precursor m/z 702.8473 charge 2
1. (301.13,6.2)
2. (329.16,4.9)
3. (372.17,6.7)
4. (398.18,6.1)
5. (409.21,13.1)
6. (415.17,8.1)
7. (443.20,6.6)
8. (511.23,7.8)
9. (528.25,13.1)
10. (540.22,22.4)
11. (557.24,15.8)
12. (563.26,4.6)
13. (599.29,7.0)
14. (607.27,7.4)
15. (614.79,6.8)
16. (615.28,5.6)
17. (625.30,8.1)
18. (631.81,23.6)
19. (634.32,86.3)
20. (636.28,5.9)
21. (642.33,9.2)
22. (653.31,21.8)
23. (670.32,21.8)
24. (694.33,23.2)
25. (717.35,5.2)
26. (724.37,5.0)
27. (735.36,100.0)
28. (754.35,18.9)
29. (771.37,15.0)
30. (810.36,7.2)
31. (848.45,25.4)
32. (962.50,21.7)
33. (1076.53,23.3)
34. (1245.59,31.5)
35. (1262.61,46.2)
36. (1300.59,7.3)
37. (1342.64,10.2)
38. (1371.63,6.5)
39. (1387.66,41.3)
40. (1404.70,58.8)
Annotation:
* 735.36 = y6
* 634.32 = y5
* 1262.61 = y10
* 1245.59 = y10-NH3
* 848.45 = y7
* 631.81 = y10++
* 1076.53 = y9
* 694.33 = p-NH3++
* 540.22 = b5-NH3
* 653.31 = b6-NH3
* 670.32 = b6
* 962.50 = y8
* 754.35 = b7-NH3
* 557.24 = b5
* 771.37 = b7
* 528.25 = int. WNNI
* 409.21 = y3
* 642.33 = a6
* 415.17 = int. WNN
* 443.20 = b4
* 301.13 = int. WN
* 717.35 = y6-H2O
* 329.16 = b3
Leading candidate: AAWNNITPQFDK, 99%
Mass error: -2.4 ppm; Explained intensity: 74%; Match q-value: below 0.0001; Species: Akkermansia muciniphila; Neutral mass: 1403.680 Da; Order taken from the database: P8-Q9, F10-K12

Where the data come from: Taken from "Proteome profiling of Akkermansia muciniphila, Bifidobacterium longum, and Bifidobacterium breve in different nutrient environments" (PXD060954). The biological material was derived from Akkermansia muciniphila ATCC BAA-835. The peptides come from proteins digested with trypsin. Measured on timsTOF Pro.